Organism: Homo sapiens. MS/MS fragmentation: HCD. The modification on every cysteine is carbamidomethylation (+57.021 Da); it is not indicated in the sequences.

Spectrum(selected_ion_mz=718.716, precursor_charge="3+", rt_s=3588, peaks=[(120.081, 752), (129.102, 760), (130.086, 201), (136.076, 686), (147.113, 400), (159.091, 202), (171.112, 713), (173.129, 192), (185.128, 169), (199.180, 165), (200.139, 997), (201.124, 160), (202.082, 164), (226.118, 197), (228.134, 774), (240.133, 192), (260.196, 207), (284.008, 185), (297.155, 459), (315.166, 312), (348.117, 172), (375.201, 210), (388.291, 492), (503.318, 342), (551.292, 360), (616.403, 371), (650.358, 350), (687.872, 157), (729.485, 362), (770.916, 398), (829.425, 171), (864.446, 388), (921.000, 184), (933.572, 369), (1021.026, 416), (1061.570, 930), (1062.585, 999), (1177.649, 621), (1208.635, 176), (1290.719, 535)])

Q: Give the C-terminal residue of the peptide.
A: Leucine or isoleucine, symbol L/I.

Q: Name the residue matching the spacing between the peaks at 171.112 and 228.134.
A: Observed difference: 57.022. Matching residue: glycine (G). Residue mass: 57.021.

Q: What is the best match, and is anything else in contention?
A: LGGSLADSYLDEGFLLDKKI
ID confidence: 99%
Next best: none

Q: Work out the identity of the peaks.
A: a3 200.139, b3 228.134, imm(F) 120.081, b2 171.112, imm(Y) 136.076, y10 1177.649, y11 1290.719, y3 388.291, b4-H2O 297.155, y19(2+) 1021.026, y13(2+) 770.916, y5 616.403, y8 933.572, y6 729.485, y4 503.318, b4 315.166, y2 260.196, internal SL-CO 173.129, internal LA 185.128, internal GGS 202.082, internal SL 201.124

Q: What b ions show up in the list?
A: b2, b3 and b4.

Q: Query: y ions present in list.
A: y2, y3, y4, y5, y6, y8, y10, y11, y13 and y19.

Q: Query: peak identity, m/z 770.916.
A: m/z 770.916: y13(2+), the last 13 residues (SYLDEGFLLDKKI), charge 2+.